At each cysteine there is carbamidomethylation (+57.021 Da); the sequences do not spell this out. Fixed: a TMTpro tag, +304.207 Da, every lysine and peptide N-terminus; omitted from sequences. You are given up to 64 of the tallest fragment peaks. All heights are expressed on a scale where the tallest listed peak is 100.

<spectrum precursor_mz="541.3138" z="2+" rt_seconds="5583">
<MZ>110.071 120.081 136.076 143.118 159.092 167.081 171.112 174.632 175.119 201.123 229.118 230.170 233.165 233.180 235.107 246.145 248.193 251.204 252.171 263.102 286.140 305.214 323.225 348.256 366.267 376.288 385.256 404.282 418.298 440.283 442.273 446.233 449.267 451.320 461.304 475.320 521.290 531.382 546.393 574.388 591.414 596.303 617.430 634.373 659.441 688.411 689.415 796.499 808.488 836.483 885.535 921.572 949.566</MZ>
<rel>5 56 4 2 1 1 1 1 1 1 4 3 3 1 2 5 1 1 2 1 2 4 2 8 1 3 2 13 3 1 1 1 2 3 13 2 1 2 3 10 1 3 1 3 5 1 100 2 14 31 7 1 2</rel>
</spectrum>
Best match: VGIDFLN, probability 0.98
Formula: C44[13C]7H81N9[15N]2O14
Calculated monoisotopic mass: 1080.6140 Da
Precursor mass error: -0.9 ppm
Source protein: Heat shock 70 kDa protein 12A (Hspa12a, A0A8I6A691)
Protein's organism: Rattus norvegicus
Measured neutral mass: 1080.613 Da
Termini: one end was not made by the enzyme
Order not fixed by the main ion series: none
Fragment ions:
120.081	Imm-F
143.118	int GI-CO
171.112	int GI
229.118	y2-NH3
235.107	int DF-CO
246.145	y2
263.102	int DF
286.140	int GID
305.214	intact tag
376.288	a1
404.282	b1
461.304	b2
546.393	a3
574.388	b3
689.415	b4
808.488	a5
836.483	b5
921.572	a6
949.566	b6

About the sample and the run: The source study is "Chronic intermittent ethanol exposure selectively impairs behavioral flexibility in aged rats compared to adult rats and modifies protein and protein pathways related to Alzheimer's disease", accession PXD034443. The biological material was derived from Rattus norvegicus. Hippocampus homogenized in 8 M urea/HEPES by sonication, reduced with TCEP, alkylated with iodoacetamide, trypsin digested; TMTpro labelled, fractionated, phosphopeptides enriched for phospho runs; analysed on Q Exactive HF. Sample details: material: hippocampus; time: aged (70 weeks old at start); tmt mix: ethanol gavage and water gavage rats; fraction: 17. The peptides result from digestion with trypsin. Recorded on Q Exactive HF.